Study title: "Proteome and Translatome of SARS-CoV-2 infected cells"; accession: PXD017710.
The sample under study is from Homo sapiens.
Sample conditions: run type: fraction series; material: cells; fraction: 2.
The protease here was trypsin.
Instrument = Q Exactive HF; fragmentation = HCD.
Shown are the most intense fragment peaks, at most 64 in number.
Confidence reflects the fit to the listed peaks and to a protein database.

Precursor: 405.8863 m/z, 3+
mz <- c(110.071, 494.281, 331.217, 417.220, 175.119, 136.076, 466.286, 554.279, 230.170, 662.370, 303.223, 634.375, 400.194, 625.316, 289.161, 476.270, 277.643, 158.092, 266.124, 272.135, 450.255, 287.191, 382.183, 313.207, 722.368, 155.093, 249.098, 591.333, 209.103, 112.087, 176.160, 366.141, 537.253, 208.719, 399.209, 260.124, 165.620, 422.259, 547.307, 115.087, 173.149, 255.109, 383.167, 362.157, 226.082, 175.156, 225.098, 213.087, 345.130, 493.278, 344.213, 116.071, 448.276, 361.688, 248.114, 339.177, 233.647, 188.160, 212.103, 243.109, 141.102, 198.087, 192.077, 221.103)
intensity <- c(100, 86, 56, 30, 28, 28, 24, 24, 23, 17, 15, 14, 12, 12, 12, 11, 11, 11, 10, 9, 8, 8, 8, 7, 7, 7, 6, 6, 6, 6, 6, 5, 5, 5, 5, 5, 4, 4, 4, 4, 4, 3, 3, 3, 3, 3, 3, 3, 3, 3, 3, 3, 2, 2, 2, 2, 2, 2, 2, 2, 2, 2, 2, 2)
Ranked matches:
1) (+229.16)-TYPAHQNR [99%]
Mods: a TMT 6/10/11-plex tag on the N-terminus
Theoretical neutral mass: 1214.6359 Da
Error: +1.0 ppm
Explained intensity: 80%
Bonds covered: 7 of 7
Protein match: WD repeat and FYVE domain-containing protein 1 (WDFY1, Q8IWB7)
Order not shown by the fragments: none
Ions assigned: 175.12 = y1, 289.16 = y2, 417.22 = y3, 554.28 = y4, 277.64 = y4^2, 625.32 = y5, 722.37 = y6, 361.69 = y6^2, 331.22 = b1, 494.28 = b2, 591.33 = b3, 662.37 = b4, 158.09 = y1-NH3, 272.14 = y2-NH3, 399.21 = y3-H2O, 400.19 = y3-NH3, 537.25 = y4-NH3, 476.27 = b2-H2O, 303.22 = a1, 466.29 = a2, 634.38 = a4, 209.10 = internal-AH, 243.11 = internal-QN, 266.12 = internal-HQ, 110.07 = H immonium, 112.09 = R-NH3 immonium, 136.08 = Y immonium, 230.17 = cleaved tag